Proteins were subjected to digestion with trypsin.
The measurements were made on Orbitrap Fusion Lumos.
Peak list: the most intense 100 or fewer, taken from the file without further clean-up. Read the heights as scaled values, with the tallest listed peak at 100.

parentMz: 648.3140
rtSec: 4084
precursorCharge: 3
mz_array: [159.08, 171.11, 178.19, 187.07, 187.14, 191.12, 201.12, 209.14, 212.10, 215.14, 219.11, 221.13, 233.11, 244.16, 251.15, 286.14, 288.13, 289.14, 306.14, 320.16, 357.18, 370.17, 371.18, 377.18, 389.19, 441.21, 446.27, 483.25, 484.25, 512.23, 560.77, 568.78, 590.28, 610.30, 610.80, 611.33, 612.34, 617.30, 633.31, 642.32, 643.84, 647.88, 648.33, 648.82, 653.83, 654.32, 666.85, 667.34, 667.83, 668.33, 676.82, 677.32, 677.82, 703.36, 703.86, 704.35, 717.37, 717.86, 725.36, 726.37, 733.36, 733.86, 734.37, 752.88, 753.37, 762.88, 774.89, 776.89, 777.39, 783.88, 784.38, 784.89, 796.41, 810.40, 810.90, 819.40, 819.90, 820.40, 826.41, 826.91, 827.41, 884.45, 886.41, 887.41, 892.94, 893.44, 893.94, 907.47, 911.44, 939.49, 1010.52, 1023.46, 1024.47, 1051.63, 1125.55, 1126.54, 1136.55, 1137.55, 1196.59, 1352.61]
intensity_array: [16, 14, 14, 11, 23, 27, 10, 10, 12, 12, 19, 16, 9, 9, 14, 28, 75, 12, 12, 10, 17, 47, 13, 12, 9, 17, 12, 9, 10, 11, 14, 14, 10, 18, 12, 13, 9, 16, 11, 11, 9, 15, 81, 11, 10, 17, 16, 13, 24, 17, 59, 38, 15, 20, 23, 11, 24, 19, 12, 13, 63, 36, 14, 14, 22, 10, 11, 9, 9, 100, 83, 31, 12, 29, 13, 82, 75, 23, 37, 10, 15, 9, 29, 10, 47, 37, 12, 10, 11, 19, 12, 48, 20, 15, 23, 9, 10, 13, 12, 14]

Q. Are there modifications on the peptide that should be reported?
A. Yes, it is modified: carbamidomethylation on C11.

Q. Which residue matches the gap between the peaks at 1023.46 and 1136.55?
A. Subtraction gives 113.09, which matches the residue mass of leucine or isoleucine (L/I) (113.08).

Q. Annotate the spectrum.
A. b2 = 159.08; TL-CO internal = 187.14; FA-CO internal = 191.12; LS internal = 201.12; TL internal = 215.14; FA internal = 219.11; y2 = 233.11; LH internal = 251.15; b3-H2O = 288.13; b3-H2O isotope = 289.14; b3 = 306.14; TFA internal = 320.16; y3 = 370.17; b4 = 377.18; y4 = 483.25; y8++ = 512.23; y9++ = 568.78; y10++ = 633.31; y11++ = 676.82; y11++ isotope = 677.32; y11++ 2nd isotope = 677.82; y6 = 726.37; y12++ = 733.36; y12++ isotope = 733.86; y12++ 2nd isotope = 734.37; y13-H2O++ = 774.89; y13++ = 783.88; y13++ isotope = 784.38; y13++ 2nd isotope = 784.89; y14-H2O++ = 810.40; y14-H2O++ isotope = 810.90; y14++ = 819.40; y14++ isotope = 819.90; y14++ 2nd isotope = 820.40; y7 = 886.41; y7 isotope = 887.41; y15++ = 892.94; y15++ isotope = 893.44; y15++ 2nd isotope = 893.94; y8 = 1023.46; y8 isotope = 1024.47; y9 = 1136.55; y9 isotope = 1137.55; y11 = 1352.61

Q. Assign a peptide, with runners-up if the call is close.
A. GTFATLSELHC[Carbamidomethyl]DKLHVD (99%)